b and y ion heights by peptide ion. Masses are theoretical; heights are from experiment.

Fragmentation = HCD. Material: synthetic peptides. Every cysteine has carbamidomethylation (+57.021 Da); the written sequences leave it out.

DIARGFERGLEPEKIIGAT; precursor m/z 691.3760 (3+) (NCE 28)
120.0655	492	y1+
191.1026	94	y2+
229.1183	195	b2+
248.1241	42	y3+
361.2082	191	y4+
473.2487	145	b8++
622.8228	699	b11++
642.3695	999	y12++
735.8704	406	b13++
799.9179	561	b14++
856.4600	726	b15++
913.0020	299	b16++
941.5127	100	b17++

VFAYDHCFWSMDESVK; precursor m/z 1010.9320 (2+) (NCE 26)
147.1128	260	y1+
246.1812	158	y2+
247.1441	280	b2+
318.1812	391	b3+
333.2133	325	y3+
462.2558	510	y4+
577.2828	164	y5+
596.2715	168	b5+
708.3232	169	y6+
713.2999	468	y11++
733.3304	267	b6+
770.8134	212	y12++
780.3077	151	b12++
795.3553	463	y7+
844.8290	108	b13++
852.3451	539	y13++
887.8636	999	y14++
893.3610	284	b7+
961.3978	327	y15++
981.4346	329	y8+
1040.4294	272	b8+
1128.5031	408	y9+
1226.5088	363	b9+
1288.5337	463	y10+
1313.5408	116	b10+
1425.5925	321	y11+
1444.5813	77	b11+
1540.6195	170	y12+
1559.6083	199	b12+
1688.6509	72	b13+

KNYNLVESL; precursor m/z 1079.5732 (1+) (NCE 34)
132.1019	53	y1+
219.1339	56	y2+
243.1452	346	b2+
406.2085	519	b3+
447.2449	39	y4+
520.2514	289	b4+
633.3355	979	b5+
732.4039	999	b6+
861.4465	458	b7+
948.4785	208	b8+

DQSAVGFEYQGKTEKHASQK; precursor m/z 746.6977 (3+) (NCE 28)
147.1128	10	y1+
244.0928	430	b2+
275.1714	14	y2+
331.1248	123	b3+
362.2034	54	y3+
402.1619	98	b4+
433.2405	40	y4+
501.2303	56	b5+
528.7935	9	y9++
557.3042	28	y10++
570.2994	60	y5+
621.3335	22	y11++
698.3944	23	y6+
702.8651	95	y12++
767.3864	81	y13++
827.4370	13	y7+
840.9207	122	y14++
869.4314	999	y15++
918.9656	578	y16++
928.4847	44	y8+
954.4841	310	y17++
998.0002	819	y18++
1113.6011	48	y10+
1241.6597	12	y11+

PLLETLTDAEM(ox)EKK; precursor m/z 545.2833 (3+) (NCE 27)
147.1128	124	y1+
211.1441	438	b2+
275.2078	133	y2+
324.2282	71	b3+
376.1864	162	y6++
433.6998	81	y7++
453.2708	68	b4+
484.2237	161	y8++
540.7657	48	y9++
551.2858	70	y4+
554.3184	170	b5+
591.2896	164	y10++
655.8109	236	y11++
667.4025	111	b6+
712.3529	999	y12++
751.3655	107	y6+
768.8949	351	y13++
866.3924	159	y7+
883.4771	86	b8+
967.4401	180	y8+
1080.5242	31	y9+
1181.5718	36	y10+

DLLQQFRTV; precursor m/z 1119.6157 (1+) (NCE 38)
219.1339	131	y2+
229.1183	999	b2+
342.2024	676	b3+
375.2350	136	y3+
470.2609	243	b4+
522.3035	135	y4+
650.3621	156	y5+
901.4890	243	b7+
1004.5887	867	y8+

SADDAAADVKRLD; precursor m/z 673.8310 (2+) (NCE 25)
159.0764	248	b2+
247.1288	26	y2+
274.1034	206	b3+
389.1303	323	b4+
403.2299	327	y3+
408.7323	42	y7++
444.2509	128	y8++
460.1674	372	b5+
479.7694	618	y9++
531.2045	291	b6+
531.3250	249	y4+
537.2829	661	y10++
550.7702	424	b11++
594.7964	999	y11++
602.2416	190	b7+
607.3122	655	b12++
630.3149	96	y12++
717.2686	265	b8+
745.4203	531	y6+
816.4574	799	y7+
887.4945	710	y8+
944.4319	29	b10+
958.5316	272	y9+
1073.5586	120	y10+
1188.5854	143	y11+

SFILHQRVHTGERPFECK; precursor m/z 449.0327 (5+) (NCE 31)
147.1128	276	y1+
235.1077	155	b2+
307.1435	257	y2+
340.6573	37	y5++
505.9210	64	y12+++
511.7398	81	y8++
521.2831	39	b13+++
548.6072	434	y13+++
562.2637	165	y9++
594.2935	999	y14+++
631.9882	576	y15+++
680.3073	73	y5+
822.4072	100	y13++

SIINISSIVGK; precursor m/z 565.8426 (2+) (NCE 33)
147.1128	153	y1+
201.1234	998	b2+
204.1343	372	y2+
303.2027	425	y3+
314.2074	150	b3+
352.2211	7	y7++
416.2867	126	y4+
428.2504	159	b4+
465.7846	29	y9++
503.3188	251	y5+
541.3344	51	b5+
590.3508	946	y6+
628.3665	59	b6+
703.4349	576	y7+
817.4778	999	y8+
930.5618	711	y9+
984.5724	18	b10+